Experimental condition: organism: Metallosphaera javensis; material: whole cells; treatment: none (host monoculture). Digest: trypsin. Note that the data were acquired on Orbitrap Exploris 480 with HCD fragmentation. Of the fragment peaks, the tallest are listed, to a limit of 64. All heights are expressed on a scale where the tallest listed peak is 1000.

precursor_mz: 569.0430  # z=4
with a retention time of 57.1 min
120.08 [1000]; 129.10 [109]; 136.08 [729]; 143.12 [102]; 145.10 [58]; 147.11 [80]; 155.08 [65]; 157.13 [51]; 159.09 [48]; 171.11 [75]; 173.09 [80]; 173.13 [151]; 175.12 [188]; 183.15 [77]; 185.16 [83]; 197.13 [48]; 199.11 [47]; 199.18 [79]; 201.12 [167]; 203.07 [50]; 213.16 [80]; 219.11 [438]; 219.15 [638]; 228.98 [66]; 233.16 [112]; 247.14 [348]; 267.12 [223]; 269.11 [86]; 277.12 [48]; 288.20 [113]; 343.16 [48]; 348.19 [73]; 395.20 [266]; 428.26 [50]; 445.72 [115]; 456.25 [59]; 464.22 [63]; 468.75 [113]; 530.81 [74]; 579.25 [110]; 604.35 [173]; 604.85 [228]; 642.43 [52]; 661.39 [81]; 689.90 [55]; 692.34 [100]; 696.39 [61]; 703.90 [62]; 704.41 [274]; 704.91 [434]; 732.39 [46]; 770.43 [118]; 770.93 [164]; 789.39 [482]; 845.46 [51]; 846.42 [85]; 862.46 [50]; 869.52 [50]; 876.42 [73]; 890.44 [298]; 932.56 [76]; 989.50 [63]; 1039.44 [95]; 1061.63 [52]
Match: FVSDTDTEVIAHLIEHYRK
Assignment confidence: very likely
Precursor mass error: -2.6 ppm
Share of listed intensity explained: 32%
Precursor neutral mass: 2272.143 Da
Residues the ladder does not order: F1-V2, S3-T5, D6-E8, V9-L13, I14-R18
Fragment annotation:
immonium F: 120.08
y1-H2O: 129.10
immonium Y: 136.08
y1: 147.11
a2: 219.15
b2: 247.14
y11++: 689.90
y6: 845.46
y14++: 862.46